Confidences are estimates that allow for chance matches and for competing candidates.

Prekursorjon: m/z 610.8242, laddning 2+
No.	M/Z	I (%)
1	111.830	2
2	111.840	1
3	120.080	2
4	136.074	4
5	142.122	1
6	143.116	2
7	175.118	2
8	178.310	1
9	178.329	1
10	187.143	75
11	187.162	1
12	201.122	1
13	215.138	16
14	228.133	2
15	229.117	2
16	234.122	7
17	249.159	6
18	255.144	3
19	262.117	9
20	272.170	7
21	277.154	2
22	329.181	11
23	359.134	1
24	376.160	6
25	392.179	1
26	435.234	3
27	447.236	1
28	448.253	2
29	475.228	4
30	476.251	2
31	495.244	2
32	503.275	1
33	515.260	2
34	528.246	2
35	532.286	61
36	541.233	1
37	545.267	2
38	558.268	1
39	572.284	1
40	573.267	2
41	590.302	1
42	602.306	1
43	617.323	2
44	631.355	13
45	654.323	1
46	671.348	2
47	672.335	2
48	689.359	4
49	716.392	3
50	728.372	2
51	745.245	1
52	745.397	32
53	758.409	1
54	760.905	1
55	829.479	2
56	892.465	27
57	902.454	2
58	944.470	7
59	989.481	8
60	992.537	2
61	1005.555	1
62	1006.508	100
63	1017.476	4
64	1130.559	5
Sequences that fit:
1. TINFNVPYPR [99%]
Formula: C57H85N15O15 | Precursor error: -0.9 ppm | Intensity explained: 86% | Bond coverage: 8 of 9 | Observed mass: 1219.634 Da
Fragment matches: F immonium 120.080 | Y immonium 136.074 | y1 175.118 | a2 187.143 | b2 215.138 | int IN 228.133 | int NF-CO 234.122 | y2-NH3 255.144 | int NF 262.117 | y2 272.170 | b3 329.181 | int NFN 376.160 | y3 435.234 | a4 448.253 | int NFNV 475.228 | b4 476.251 | y8-NH3++ 495.244 | y4-NH3 515.260 | y4 532.286 | b5-H2O 572.284 | b5-NH3 573.267 | parent-NH3++ 602.306 | y5 631.355 | b6-H2O 671.348 | b6-NH3 672.335 | b6 689.359 | y6-NH3 728.372 | y6 745.397 | y7 892.465 | y8-NH3 989.481 | y8 1006.508

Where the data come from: Species listed for the study: Yarrowia lipolytica and Rhodotorula toruloides. Sample details: strain: IFO0880; material: cells; method: label-free data-dependent acquisition, Orbitrap Fusion Lumos. Digestion of the proteins employed trypsin. Fragmentation used: HCD.